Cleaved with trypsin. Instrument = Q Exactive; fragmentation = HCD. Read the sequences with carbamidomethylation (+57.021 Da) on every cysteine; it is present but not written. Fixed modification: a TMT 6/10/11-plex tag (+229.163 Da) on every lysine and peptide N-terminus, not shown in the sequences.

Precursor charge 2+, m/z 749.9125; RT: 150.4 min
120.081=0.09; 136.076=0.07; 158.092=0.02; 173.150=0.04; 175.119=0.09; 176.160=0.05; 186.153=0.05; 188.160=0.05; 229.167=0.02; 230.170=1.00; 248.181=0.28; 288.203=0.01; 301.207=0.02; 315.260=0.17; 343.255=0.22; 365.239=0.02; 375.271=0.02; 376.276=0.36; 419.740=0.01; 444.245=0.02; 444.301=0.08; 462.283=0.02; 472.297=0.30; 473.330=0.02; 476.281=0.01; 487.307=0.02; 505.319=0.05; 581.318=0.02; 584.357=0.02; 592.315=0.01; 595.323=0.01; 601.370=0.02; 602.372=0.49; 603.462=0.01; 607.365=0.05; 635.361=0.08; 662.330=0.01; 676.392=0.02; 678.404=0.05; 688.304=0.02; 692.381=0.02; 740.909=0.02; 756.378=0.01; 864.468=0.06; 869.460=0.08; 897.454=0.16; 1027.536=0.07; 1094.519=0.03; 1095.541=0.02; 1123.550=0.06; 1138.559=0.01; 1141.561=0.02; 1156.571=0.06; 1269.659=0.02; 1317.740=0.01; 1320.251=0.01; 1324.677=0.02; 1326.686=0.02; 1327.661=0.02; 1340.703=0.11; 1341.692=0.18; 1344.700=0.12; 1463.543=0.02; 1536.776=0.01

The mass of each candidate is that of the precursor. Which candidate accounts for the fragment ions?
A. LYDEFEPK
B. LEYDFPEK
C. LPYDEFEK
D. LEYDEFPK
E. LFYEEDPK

B

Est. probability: 99%
Fragment matches: F immonium 120.081; Y immonium 136.076; tag ion 230.170; a(1)+ 315.260; b(1)+ 343.255; y(1)+ 376.276; a(2)+ 444.301; b(2)+ 472.297; y(2)-H2O+ 487.307; y(2)+ 505.319; y(3)-H2O+ 584.357; y(3)+ 602.372; a(3)+ 607.365; b(3)+ 635.361; p-H2O++ 740.909; y(5)+ 864.468; a(5)+ 869.460; b(5)+ 897.454; y(6)+ 1027.536; b(7)+ 1123.550; y(7)-H2O+ 1138.559; y(7)+ 1156.571